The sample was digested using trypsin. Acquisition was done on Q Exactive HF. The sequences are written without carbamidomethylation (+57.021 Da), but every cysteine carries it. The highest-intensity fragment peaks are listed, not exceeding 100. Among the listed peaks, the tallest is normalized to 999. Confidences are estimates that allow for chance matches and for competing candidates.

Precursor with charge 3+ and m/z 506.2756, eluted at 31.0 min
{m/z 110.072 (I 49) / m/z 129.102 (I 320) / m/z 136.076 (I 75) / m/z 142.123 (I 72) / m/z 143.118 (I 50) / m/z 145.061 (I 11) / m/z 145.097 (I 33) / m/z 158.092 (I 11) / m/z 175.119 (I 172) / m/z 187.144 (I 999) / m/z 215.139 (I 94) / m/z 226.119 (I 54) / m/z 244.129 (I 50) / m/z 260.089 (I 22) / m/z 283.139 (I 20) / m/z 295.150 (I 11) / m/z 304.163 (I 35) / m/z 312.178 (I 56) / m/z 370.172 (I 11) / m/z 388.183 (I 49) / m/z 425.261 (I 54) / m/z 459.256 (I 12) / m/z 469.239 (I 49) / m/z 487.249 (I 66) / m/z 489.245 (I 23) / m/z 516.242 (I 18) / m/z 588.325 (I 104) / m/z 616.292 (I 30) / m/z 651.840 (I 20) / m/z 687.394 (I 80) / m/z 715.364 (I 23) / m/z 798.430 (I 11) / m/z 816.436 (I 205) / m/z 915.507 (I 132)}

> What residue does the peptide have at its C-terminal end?
Residue: arginine (R).

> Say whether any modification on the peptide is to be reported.
Modifications to report: none.

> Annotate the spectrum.
y1: 175.119
y2: 312.178
y3: 425.261
y4: 588.325
y5: 687.394
y6: 816.436
y7: 915.507
y11++: 651.840
b2: 215.139
y1-NH3: 158.092
y2-NH3: 295.150
y6-H2O: 798.430
a2: 187.144
int. SG: 145.061
int. DK: 244.129
int. SGD: 260.089
int. SGDK: 388.183
imm(H): 110.072
imm(Y): 136.076

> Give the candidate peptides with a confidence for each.
TISGDKVEVYLHR [99%]

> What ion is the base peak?
Peak at m/z 187.144, assigned a2: the first 2 residues (TI), charge 1+, minus CO.

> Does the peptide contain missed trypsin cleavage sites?
1 found, after K6.